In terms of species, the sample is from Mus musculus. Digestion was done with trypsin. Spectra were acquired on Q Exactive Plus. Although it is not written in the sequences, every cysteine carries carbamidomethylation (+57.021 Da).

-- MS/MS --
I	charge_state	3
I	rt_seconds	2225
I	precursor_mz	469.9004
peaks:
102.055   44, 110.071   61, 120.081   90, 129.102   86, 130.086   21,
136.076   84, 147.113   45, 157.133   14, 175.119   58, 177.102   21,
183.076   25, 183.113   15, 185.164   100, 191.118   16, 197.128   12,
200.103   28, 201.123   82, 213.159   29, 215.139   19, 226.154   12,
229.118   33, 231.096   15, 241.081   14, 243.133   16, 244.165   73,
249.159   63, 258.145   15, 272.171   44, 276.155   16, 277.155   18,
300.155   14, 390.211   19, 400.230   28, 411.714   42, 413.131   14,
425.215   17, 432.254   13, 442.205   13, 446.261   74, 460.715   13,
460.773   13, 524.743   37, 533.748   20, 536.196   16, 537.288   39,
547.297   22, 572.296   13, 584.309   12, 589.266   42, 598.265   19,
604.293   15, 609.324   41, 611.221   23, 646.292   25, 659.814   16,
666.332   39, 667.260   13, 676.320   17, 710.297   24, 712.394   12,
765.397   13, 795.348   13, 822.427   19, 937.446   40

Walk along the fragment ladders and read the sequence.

The precursor, m/z 469.9004 with charge state 3+, has neutral mass 1406.679 Da.

From a start of water plus a proton (19.018), the y ions read from the C-terminal end:
y1 175.119: +156.101 = R
y2 272.171: +97.052 = P
y3 400.230: +128.059 = Q
y4 537.288: +137.058 = H
y5 666.332: +129.044 = E
y6 765.397: +99.065 = V
y7 822.427: +57.030 = G
y8 937.446: +115.019 = tentatively D
Taking the last y ion from MH+ leaves 470.24 = residues not identified by this step

These steps get as far as [gap 470.24][gap 115.019]GVEHQPR, leaving the gaps open.

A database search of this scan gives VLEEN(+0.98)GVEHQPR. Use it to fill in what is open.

Gap 470.24 -> VLEE (470.238)
Gap 115.019 -> N(+0.98) (115.027)
Whole peptide: calculated 1406.679 Da, measured 1406.679.

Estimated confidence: high
Assignments: 175.12 y1 | 272.17 y2 | 400.23 y3 | 537.29 y4 | 666.33 y5 | 765.40 y6 | 822.43 y7 | 411.71 y7++ | 937.45 y8 | 533.75 y9++ | 598.27 y10++ | 213.16 b2 | 460.72 y8-NH3++ | 524.74 y9-H2O++ | 589.27 y10-H2O++ | 646.29 y11-NH3++ | 185.16 a2 | 102.06 imm(E) | 110.07 imm(H)